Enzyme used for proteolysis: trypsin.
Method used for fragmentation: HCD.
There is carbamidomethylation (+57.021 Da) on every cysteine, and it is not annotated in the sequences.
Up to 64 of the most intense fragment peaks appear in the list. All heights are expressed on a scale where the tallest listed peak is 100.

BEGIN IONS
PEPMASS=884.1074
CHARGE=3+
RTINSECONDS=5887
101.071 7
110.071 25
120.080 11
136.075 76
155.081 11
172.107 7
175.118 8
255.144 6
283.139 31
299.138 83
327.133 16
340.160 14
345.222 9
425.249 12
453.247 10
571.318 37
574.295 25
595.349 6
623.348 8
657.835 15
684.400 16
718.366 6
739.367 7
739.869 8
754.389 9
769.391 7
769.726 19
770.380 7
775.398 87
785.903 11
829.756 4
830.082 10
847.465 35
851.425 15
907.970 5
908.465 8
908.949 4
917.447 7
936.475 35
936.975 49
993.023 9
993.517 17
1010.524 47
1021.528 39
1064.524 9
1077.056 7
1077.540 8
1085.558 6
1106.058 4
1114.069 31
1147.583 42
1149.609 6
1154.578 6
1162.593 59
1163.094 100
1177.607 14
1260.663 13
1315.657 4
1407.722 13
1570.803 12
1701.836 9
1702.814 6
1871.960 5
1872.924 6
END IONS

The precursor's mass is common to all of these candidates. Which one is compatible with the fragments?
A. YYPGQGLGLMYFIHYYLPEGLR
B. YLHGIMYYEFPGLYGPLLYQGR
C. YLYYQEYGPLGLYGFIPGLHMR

Choice A, YYPGQGLGLMYFIHYYLPEGLR. Count the b and y ions that match: 23 for A, 2 for B and 2 for C.

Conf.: firm
Assigned peaks:
1163.094: y(20)^2 M+1
775.398: y(20)^3
299.138: a(2)
136.075: imm. Y
1162.593: y(20)^2
936.975: y(15)^2 M+1
1010.524: y(8)
1147.583: y(9)
1021.528: y(17)^2
571.318: y(5)
936.475: y(15)^2
847.465: y(7)
1114.069: y(19)^2
283.139: int. PGQ
110.071: imm. H
574.295: y(9)^2
993.517: y(16)^2 M+1
684.400: y(6)
327.133: b(2)
851.425: y(13)^2
340.160: int. PGQG
1260.663: y(10)
1407.722: y(11)
1570.803: y(12)
120.080: imm. F
155.081: int. PG
785.903: y(12)^2
453.247: int. PGQGL
993.023: y(16)^2
345.222: y(3)
1701.836: y(13)
908.465: y(14)^2 M+1
175.118: y(1)
101.071: imm. Q
1085.558: y(18)^2
1871.960: y(15)
907.970: y(14)^2
829.756: y(21)^3